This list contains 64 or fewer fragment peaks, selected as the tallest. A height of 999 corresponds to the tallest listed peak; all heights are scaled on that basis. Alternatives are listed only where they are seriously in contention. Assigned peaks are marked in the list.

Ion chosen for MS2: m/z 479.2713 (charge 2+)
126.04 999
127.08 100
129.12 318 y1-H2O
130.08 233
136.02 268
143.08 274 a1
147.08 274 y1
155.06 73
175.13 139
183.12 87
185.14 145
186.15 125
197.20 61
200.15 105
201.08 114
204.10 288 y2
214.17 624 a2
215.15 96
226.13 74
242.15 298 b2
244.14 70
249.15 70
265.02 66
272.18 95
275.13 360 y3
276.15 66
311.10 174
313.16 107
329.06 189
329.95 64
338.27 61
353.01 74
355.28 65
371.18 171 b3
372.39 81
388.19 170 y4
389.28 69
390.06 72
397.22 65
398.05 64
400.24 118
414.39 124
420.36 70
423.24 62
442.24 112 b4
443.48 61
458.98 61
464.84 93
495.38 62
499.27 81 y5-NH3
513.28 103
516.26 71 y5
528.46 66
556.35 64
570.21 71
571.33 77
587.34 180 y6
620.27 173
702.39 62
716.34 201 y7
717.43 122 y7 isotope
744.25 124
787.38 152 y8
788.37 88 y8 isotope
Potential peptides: {"K(+42.01)AEAQIAGK": "confident"}
Elemental formula: C41H72N12O14
Intensity explained: 41%
Precursor neutral mass: 956.528 Da

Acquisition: Source organism: Rattus norvegicus. Recorded for this sample: strain: Sprague Dawley; material: ventral tegmental area tissue; extract: RIPA lysate, SDS-PAGE in-gel trypsin digest. Acquired on Orbitrap Fusion Lumos. Expect fragment mass errors of up to 0.5 m/z.